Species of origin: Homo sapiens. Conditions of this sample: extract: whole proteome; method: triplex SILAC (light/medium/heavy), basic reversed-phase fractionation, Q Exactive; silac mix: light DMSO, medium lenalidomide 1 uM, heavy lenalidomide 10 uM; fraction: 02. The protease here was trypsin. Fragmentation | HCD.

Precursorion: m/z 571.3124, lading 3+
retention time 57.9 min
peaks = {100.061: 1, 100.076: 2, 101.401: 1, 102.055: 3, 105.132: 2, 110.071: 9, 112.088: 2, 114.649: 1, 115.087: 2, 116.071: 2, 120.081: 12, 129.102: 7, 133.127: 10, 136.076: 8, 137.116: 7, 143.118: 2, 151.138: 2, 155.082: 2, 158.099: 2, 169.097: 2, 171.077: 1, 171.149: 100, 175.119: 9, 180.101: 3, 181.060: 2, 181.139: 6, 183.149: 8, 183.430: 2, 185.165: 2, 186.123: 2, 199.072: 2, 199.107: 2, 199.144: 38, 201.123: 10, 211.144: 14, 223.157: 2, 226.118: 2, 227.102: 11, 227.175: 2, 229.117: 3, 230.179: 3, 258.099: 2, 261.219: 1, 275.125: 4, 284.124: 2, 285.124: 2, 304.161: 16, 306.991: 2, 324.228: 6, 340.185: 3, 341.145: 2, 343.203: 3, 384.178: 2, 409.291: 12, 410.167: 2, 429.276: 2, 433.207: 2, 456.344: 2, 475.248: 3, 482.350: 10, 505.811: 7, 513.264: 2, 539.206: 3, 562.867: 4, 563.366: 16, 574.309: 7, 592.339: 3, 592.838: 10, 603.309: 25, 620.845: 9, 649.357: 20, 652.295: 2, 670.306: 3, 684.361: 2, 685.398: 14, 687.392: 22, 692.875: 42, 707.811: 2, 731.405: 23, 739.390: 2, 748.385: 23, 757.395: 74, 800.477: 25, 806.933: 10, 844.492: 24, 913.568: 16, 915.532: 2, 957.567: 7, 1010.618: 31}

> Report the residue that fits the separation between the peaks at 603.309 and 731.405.
They sit 128.096 apart, and that matches lysine (K) (residue mass 128.095).

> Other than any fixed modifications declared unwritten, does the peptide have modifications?
No, there is none to report.

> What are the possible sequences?
VVESGGPEILKGLEER
Reliability: 99%
Also possible: none in contention

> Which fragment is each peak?
171.149 is a2, 757.395 is y14++, 692.875 is y13++, 199.144 is b2, 603.309 is y5, 844.492 is y7, 748.385 is y14-H2O++, 731.405 is y6, 649.357 is y12++, 304.161 is y2, 227.102 is internal PE, 806.933 is y15++, 201.123 is internal VE-CO, 620.845 is y11++, 175.119 is y1, 957.567 is y8, 592.339 is y10++, 102.055 is imm E, 340.185 is internal PEI, 229.117 is internal VE, 341.145 is internal GGPE, 199.107 is internal PE-CO, 433.207 is y3, 227.175 is internal IL, 684.361 is y13-NH3++, 112.088 is imm R-NH3, 284.124 is internal GPE, 186.123 is internal KG, 155.082 is internal GP

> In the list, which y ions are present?
y1, y2, y3, y5, y6, y7, y8, y10, y11, y12, y13, y14 and y15.

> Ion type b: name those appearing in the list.
b2.

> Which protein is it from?
HEAT repeat-containing protein 1 (HEATR1, Q9H583), residues 1534 to 1549.

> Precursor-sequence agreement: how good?
The m/z should be 571.3123 in theory, so the error is +0.1 ppm.